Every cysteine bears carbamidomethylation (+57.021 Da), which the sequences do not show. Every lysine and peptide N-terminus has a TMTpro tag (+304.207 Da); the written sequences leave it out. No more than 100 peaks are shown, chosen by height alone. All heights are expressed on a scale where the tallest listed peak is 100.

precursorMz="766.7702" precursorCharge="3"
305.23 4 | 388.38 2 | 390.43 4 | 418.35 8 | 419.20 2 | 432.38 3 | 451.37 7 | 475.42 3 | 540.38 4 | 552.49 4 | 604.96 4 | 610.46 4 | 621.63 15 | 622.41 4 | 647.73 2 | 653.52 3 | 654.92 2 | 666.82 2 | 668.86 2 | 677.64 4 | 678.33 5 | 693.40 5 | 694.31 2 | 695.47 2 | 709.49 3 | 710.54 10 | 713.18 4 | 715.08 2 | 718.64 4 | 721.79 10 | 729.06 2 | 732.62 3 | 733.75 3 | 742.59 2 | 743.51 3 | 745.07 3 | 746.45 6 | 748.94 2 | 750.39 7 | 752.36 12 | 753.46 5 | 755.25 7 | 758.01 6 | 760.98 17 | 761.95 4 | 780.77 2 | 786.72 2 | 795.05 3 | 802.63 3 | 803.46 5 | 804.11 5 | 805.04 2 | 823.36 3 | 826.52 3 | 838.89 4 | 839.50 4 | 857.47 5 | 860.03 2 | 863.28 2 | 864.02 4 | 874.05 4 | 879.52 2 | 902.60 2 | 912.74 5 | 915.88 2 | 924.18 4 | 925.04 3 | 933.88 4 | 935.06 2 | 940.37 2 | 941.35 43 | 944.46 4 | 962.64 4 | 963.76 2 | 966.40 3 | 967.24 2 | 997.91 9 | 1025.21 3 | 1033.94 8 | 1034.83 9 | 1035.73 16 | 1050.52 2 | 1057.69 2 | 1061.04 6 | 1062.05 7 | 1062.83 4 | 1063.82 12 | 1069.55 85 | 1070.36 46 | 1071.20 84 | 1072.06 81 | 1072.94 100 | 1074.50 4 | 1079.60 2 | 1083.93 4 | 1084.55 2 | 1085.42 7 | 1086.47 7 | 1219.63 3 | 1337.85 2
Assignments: none
Peptide: unknown

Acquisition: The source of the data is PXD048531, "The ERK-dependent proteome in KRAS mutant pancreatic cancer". Taxonomy: Homo sapiens. Urea lysis, reduction/alkylation, LysC/trypsin digestion, TMTpro 16-plex labelling, high-pH RP fractionation (24 proteome fractions; Fe-NTA then TiO2 phosphoenrichment), nanoLC C18 120 min on Orbitrap Fusion Lumos, SPS-MS3 for proteome, HCD MS2 for phosphoproteome. Digestion protease: trypsin. How were the spectra acquired? On Orbitrap Fusion Lumos, using CID. Low-resolution MS/MS; allow 0.5 m/z on fragment masses.